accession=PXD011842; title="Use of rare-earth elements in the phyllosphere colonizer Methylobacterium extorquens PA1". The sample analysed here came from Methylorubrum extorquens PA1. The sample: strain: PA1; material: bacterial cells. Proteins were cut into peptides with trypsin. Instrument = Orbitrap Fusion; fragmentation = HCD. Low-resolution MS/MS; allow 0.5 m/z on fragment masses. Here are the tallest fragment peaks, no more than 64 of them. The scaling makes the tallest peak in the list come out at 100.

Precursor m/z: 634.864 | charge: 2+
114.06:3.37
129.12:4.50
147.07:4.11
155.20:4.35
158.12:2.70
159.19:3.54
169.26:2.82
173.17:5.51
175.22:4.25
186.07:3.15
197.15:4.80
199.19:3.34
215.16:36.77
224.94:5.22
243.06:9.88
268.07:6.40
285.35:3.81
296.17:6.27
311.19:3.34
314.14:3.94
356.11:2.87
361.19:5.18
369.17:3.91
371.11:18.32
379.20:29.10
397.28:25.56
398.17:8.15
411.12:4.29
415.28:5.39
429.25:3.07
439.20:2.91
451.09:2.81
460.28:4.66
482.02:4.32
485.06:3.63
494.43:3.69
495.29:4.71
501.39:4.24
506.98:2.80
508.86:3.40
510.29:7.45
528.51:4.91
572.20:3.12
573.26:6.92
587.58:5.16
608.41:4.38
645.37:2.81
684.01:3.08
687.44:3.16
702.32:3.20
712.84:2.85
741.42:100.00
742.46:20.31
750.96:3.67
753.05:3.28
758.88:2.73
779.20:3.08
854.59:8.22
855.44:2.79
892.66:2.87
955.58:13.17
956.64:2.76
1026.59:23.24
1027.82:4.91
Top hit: EIATLPAIVGER
Chance of being right: 99%
Modifications: none; Molecular formula: C56H97N15O18; Share of listed intensity explained: 63%; From protein: Formylmethanofuran dehydrogenase subunit A (Mext_1826, A0ABF7PFH0); Taxon: Methylorubrum extorquens; Measured neutral mass: 1267.713 Da
What each peak is:
114.06:3.37 "?"
129.12:4.50 "?"
147.07:4.11 "?"
155.20:4.35 "?"
158.12:2.70 "y1-NH3"
159.19:3.54 "?"
169.26:2.82 "?"
173.17:5.51 "?"
175.22:4.25 "y1"
186.07:3.15 "?"
197.15:4.80 "?"
199.19:3.34 "?"
215.16:36.77 "a2"
224.94:5.22 "?"
243.06:9.88 "b2"
268.07:6.40 "?"
285.35:3.81 "?"
296.17:6.27 "b3-H2O"
311.19:3.34 "?"
314.14:3.94 "b3"
356.11:2.87 "?"
361.19:5.18 "y3"
369.17:3.91 "?"
371.11:18.32 "y7^2"
379.20:29.10 "?"
397.28:25.56 "b4-H2O"
398.17:8.15 "b4-H2O+i"
411.12:4.29 "?"
415.28:5.39 "b4"
429.25:3.07 "?"
439.20:2.91 "?"
451.09:2.81 "?"
460.28:4.66 "y4"
482.02:4.32 "?"
485.06:3.63 "?"
494.43:3.69 "?"
495.29:4.71 "?"
501.39:4.24 "?"
506.98:2.80 "?"
508.86:3.40 "?"
510.29:7.45 "b5-H2O"
528.51:4.91 "?"
572.20:3.12 "?"
573.26:6.92 "y5"
587.58:5.16 "?"
608.41:4.38 "?"
645.37:2.81 "?"
684.01:3.08 "?"
687.44:3.16 "?"
702.32:3.20 "?"
712.84:2.85 "?"
741.42:100.00 "y7"
742.46:20.31 "y7+i"
750.96:3.67 "?"
753.05:3.28 "?"
758.88:2.73 "?"
779.20:3.08 "?"
854.59:8.22 "y8"
855.44:2.79 "y8+i"
892.66:2.87 "?"
955.58:13.17 "y9"
956.64:2.76 "y9+i"
1026.59:23.24 "y10"
1027.82:4.91 "?"